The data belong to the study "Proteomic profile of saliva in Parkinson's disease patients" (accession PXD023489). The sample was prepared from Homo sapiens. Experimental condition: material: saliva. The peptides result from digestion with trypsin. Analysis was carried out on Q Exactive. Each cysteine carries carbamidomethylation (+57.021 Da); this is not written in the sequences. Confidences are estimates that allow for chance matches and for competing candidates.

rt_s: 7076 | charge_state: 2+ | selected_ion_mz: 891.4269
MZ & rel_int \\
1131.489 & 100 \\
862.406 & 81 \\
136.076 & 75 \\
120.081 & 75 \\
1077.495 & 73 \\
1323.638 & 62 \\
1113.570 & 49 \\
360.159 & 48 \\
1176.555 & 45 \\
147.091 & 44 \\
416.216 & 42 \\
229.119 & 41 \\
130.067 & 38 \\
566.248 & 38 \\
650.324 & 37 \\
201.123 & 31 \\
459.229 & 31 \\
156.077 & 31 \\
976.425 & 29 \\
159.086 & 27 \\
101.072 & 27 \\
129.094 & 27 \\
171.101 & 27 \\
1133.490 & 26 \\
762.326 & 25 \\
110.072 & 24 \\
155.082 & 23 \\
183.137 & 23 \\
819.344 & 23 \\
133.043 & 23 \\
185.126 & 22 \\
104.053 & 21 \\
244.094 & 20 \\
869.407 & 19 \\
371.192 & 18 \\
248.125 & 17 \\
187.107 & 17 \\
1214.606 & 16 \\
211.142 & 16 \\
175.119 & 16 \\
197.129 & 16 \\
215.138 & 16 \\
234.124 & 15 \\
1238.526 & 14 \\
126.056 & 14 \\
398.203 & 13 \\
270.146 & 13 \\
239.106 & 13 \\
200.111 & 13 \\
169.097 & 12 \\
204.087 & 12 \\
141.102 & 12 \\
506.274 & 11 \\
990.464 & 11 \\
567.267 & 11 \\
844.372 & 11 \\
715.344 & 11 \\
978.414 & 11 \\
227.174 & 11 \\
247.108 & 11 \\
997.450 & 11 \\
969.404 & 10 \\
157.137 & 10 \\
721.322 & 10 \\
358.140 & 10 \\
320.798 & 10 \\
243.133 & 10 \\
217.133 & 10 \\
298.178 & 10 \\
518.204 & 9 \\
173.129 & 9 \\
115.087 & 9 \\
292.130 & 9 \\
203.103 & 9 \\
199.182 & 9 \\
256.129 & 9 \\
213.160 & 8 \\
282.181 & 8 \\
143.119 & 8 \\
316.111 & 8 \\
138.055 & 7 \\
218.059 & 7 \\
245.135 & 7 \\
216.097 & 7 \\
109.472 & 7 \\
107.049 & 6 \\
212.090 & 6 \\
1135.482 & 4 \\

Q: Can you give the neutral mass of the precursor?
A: 1780.839 Da. Working: subtract the proton mass 1.00728 from the m/z, then multiply by 2.

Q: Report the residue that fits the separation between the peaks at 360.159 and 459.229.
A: The distance between the peaks is 99.070, which fits the residue mass of valine (V), 99.068.

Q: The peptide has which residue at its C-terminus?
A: Arginine, written R.

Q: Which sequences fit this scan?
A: DLMVFVTNPDGSPAYR, probability 99%

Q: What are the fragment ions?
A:
104.05 Imm-M
120.08 Imm-F
136.08 Imm-Y
175.12 y1
201.12 a2
229.12 b2
256.13 int(SPA)
360.16 b3
459.23 b4
506.27 y4
650.32 y6
862.41 y8
1077.50 y10
1176.56 y11
1323.64 y12

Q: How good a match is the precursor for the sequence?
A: Theoretical m/z 891.4300; mass error -3.5 ppm.

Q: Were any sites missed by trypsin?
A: There are none.

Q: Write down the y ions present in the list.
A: y1, y4, y6, y8, y10, y11 and y12.

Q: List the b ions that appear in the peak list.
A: b2, b3 and b4.